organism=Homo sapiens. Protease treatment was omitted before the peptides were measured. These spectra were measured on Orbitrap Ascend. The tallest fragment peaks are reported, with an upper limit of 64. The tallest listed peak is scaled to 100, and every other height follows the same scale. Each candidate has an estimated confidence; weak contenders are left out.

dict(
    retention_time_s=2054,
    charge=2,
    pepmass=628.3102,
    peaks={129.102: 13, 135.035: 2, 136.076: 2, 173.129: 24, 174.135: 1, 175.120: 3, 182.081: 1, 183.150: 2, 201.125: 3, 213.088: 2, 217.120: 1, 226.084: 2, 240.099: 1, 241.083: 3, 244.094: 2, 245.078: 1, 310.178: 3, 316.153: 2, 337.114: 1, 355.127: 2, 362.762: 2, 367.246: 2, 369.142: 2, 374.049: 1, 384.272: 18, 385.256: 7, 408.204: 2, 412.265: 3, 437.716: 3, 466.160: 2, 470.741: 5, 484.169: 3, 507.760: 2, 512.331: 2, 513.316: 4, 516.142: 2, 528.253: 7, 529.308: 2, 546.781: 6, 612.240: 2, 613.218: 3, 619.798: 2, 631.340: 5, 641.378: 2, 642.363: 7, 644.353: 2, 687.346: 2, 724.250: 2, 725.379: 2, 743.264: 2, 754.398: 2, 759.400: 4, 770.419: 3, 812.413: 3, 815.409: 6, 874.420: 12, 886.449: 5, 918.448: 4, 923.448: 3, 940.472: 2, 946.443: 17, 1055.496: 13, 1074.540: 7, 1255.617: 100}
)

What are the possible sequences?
{"SIDQSRQMKY": "99%"}

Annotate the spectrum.
136.076,imm. Y
173.129,a2
182.081,y1
201.125,b2
310.178,y2
316.153,b3
408.204,b7++
470.741,y7++
528.253,y8++
619.798,precursor-NH3++
687.346,b6
725.379,y5
812.413,y6
815.409,b7
918.448,a8
923.448,y7-NH3
940.472,y7
946.443,b8
1055.496,y8
1074.540,b9
1255.617,precursor